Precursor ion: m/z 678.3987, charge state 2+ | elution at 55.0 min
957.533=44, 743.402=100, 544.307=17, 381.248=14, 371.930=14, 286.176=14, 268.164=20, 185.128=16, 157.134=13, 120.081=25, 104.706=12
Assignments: [(157.134, "a2"), (185.128, "b2"), (268.164, "b3-18"), (286.176, "b3"), (381.248, "b4-18"), (743.402, "y7"), (957.533, "y9")]
Likeliest peptide: ALTITIPAELASR, probable, 90%
Elemental formula: C60H106N16O19
Intensity explained: 77%
Bond coverage: 4 of 12
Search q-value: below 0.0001
Source protein: Antitoxin RelB3 (relB3, Q9A4F5)
Location: 23-35
Taxon: Caulobacter vibrioides
Precursor neutral mass: 1354.783 Da
Order not fixed by the main ion series: A1-L2, T5-I6, P7-R13

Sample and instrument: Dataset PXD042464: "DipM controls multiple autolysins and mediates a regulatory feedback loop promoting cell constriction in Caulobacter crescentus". Organism(s): Caulobacter vibrioides. Conditions of this sample: strain: NA1000 derivative; material: cells; extract: anti-FLAG co-immunoprecipitation after formaldehyde crosslinking. Proteins were proteolysed with trypsin. MS instrument: Q Exactive Plus | fragmentation: HCD.